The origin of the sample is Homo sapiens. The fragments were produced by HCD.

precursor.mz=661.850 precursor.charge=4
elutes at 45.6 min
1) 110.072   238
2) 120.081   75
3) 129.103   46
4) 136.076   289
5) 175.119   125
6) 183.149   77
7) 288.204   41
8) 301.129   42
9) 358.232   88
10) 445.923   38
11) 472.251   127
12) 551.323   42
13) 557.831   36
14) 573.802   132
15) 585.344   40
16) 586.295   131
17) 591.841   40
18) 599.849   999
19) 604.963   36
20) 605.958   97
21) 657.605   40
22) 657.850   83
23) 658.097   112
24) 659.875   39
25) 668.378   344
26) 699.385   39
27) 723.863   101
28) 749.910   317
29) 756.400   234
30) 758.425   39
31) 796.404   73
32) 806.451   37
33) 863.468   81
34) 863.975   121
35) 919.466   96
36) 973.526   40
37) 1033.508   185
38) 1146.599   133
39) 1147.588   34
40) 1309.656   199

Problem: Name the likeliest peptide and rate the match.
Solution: RSLDNLGYNLYHPLGSELASIRR (prob. 90%)

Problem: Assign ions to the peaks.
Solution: 175.119 (y1), 358.232 (y6++), 551.323 (y10++), 599.849 (y11++), 668.378 (y12++), 445.923 (y12+++), 749.910 (y13++), 806.451 (y14++), 863.468 (y15++), 973.526 (y17++), 472.251 (b4), 586.295 (b5), 699.385 (b6), 756.400 (b7), 919.466 (b8), 1033.508 (b9), 1146.599 (b10), 573.802 (b10++), 1309.656 (b11), 723.863 (b12++), 585.344 (y5-NH3), 657.605 (prec-NH3++++), 301.129 (internal YH), 110.072 (imm H), 136.076 (imm Y), 657.850 (prec-NH3++++ M+1), 658.097 (prec-NH3++++ M+2), 863.975 (y15++ M+1)

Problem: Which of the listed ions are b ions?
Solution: b4, b5, b6, b7, b8, b9, b10, b11 and b12.

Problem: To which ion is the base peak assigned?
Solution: It is y11++ at m/z 599.849: the last 11 residues (PLGSELASIRR), charge 2+.